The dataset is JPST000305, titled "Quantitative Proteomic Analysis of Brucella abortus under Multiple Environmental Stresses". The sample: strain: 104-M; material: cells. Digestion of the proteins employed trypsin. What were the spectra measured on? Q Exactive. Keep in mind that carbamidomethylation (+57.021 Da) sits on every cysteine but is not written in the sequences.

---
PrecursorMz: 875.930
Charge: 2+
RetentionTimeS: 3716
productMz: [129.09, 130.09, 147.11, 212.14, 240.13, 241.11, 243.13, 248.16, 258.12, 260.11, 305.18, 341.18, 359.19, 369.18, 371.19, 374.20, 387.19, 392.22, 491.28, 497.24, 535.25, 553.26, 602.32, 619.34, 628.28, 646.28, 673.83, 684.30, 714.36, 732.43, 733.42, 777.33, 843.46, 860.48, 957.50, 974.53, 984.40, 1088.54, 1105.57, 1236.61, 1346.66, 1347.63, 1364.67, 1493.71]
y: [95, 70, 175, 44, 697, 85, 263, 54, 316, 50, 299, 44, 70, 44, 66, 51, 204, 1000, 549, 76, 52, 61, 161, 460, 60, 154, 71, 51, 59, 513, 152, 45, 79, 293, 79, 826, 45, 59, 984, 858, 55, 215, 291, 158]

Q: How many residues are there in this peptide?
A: The peptide is 16 residues long.

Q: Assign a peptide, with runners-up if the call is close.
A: GSLEQMMNQLQVSGTK
ID confidence: very strong, 99%

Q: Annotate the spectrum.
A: 130.09 (y1-NH3) | 248.16 (y2) | 260.11 (int QM) | 305.18 (y3) | 359.19 (a4) | 369.18 (b4-H2O) | 371.19 (int LEQ) | 374.20 (y4-H2O) | 387.19 (b4) | 392.22 (y4) | 491.28 (y5) | 497.24 (b5-H2O) | 602.32 (y6-NH3) | 619.34 (y6) | 628.28 (b6-H2O) | 646.28 (b6) | 673.83 (y12-H2O 2+) | 732.43 (y7) | 777.33 (b7) | 843.46 (y8-NH3) | 860.48 (y8) | 957.50 (y9-NH3) | 974.53 (y9) | 1088.54 (y10-NH3) | 1105.57 (y10) | 1236.61 (y11) | 1346.66 (y12-H2O) | 1347.63 (y12-NH3) | 1364.67 (y12) | 1493.71 (y13)

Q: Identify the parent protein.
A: Translation initiation factor IF-2 (infB, Q57AA0), residues 742 to 757.

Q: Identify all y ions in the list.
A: y2, y3, y4, y5, y6, y7, y8, y9, y10, y11, y12 and y13.

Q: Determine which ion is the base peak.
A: m/z 392.22 represents y4, namely the last 4 residues (SGTK), charge 1+.

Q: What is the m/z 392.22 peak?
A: Identity of m/z 392.22: y4 - the last 4 residues (SGTK), charge 1+.